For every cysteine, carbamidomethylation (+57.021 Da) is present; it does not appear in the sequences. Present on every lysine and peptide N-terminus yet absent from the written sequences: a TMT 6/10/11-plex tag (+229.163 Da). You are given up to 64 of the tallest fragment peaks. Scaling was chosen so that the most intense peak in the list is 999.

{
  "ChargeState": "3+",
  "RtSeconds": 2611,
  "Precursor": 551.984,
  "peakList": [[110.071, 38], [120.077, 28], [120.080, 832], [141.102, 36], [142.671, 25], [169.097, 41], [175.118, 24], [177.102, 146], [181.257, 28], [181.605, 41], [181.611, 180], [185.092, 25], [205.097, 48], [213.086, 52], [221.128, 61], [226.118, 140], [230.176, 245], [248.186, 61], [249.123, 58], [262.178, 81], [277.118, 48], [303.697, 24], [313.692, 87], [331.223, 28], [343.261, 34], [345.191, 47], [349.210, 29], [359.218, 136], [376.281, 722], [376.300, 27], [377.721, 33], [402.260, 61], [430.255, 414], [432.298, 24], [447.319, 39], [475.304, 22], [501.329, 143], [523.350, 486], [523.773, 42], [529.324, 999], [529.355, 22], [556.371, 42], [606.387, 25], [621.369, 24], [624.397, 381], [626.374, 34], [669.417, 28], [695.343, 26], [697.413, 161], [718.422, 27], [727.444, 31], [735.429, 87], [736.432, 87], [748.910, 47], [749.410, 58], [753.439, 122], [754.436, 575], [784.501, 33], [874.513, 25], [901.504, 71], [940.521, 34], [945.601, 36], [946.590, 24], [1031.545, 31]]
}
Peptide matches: {"EAVPAGFETFK": "99%"}
Modified residues: only the fixed ones
Molecular formula: C72[13C]8H122N14[15N]2O21
Calculated monoisotopic mass: 1652.9180 Da
Matched intensity: 72%
Cleavages seen: 10 of 10
Neutral mass: 1652.930 Da
Order not fixed by the main ion series: none
Fragment assignments:
m/z 120.080: imm F
m/z 262.178: y2++
m/z 303.697: y3-H2O++
m/z 331.223: a1
m/z 359.218: b1
m/z 376.281: y1
m/z 402.260: a2
m/z 430.255: b2
m/z 501.329: a3
m/z 523.350: y2
m/z 529.324: b3
m/z 606.387: y3-H2O
m/z 624.397: y3
m/z 626.374: b4
m/z 669.417: a5
m/z 697.413: b5
m/z 735.429: y4-H2O
m/z 736.432: b6-H2O
m/z 753.439: y4
m/z 754.436: b6
m/z 901.504: b7
m/z 940.521: y6-NH3

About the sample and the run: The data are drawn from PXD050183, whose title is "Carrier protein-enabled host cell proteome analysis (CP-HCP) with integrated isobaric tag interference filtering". Sample from Escherichia coli. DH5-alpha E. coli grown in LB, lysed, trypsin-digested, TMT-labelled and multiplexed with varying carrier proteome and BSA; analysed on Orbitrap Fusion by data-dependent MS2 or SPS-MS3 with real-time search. Conditions of this sample: strain: DH5-alpha; material: cell lysate digest; medium: LB broth. The enzyme used for digestion was trypsin. The measurements used Orbitrap Fusion as the mass spectrometer and HCD for fragmentation.